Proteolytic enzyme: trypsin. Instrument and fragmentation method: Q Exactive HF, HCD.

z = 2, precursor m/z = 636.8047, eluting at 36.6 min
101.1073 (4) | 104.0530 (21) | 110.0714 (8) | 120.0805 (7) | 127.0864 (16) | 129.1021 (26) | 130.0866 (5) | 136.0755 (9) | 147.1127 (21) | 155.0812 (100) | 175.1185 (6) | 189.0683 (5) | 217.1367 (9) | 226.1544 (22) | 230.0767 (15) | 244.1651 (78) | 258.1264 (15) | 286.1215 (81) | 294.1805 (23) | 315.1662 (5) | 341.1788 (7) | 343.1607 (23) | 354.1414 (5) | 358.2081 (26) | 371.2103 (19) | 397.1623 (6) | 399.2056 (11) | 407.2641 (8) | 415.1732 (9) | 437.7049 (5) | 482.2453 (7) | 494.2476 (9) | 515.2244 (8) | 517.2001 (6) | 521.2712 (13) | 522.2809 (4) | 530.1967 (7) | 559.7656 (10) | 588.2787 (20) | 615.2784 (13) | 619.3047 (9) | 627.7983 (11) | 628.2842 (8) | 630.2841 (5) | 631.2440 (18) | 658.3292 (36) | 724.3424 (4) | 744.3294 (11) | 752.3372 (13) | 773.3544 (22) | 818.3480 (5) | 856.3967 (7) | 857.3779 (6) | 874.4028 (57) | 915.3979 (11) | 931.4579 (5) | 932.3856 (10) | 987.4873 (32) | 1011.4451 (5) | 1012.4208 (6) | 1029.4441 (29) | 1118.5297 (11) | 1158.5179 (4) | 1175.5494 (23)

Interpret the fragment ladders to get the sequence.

Precursor m/z 636.8047, charge 2+, neutral mass 1271.595 Da.

y series, read from the C-terminus, starting from water plus a proton (19.018):
y1 147.1127: +128.0949 = K
y2 244.1651: +97.0524 = P
y3 358.2081: +114.0430 = N
y4 521.2712: +163.0631 = Y
y5 658.3292: +137.0580 = H
y6 773.3544: +115.0252 = D
y7 874.4028: +101.0484 = T
y8 987.4873: +113.0845 = L/I
y9 1118.5297: +131.0424 = M
y10 1175.5494: +57.0197 = G
Final y -> MH+: 97.05 = P

The b series is read from the N-terminus and starts from a proton (1.007):
b2 155.0812: +154.0739 = a gap consistent with G + P
b3 286.1215: +131.0403 = M
b4 399.2056: +113.0841 = L/I
b6 615.2784: +216.0728 = a gap consistent with D + T, or E + S
b7 752.3372: +137.0588 = H
b8 915.3979: +163.0607 = Y
b9 1029.4441: +114.0462 = N
Going from the last b ion to the whole peptide (MH+ minus water): 225.15 = a gap consistent with K + P

This spectrum was matched to PGMLTDHYNPK, which has a computed mass of 1271.597 Da. The steps do not tell L from I, so the letters chosen there are not shown by the ladders.

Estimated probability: 0.99
Annotated peaks:
y1+ 147.1127
y2+ 244.1651
y3+ 358.2081
y4+ 521.2712
y5+ 658.3292
y6+ 773.3544
y7+ 874.4028
y7++ 437.7049
y8+ 987.4873
y8++ 494.2476
y9+ 1118.5297
y9++ 559.7656
y10+ 1175.5494
y10++ 588.2787
b2+ 155.0812
b3+ 286.1215
b4+ 399.2056
b6+ 615.2784
b7+ 752.3372
b8+ 915.3979
b9+ 1029.4441
b9++ 515.2244
y1-H2O+ 129.1021
y1-NH3+ 130.0866
y2-H2O+ 226.1544
y3-NH3+ 341.1788
y7-H2O+ 856.3967
y7-NH3+ 857.3779
y10-NH3+ 1158.5179
b5-H2O+ 482.2453
b9-NH3+ 1012.4208
a2+ 127.0864
a3+ 258.1264
a4+ 371.2103
a7+ 724.3424
precursor-H2O++ 627.7983
internal-GM 189.0683
internal-TDH 354.1414
internal-HYN 415.1732
internal-TDHY 517.2001
internal-DHYN 530.1967
imm. K 101.1073
imm. M 104.0530
imm. H 110.0714
imm. Y 136.0755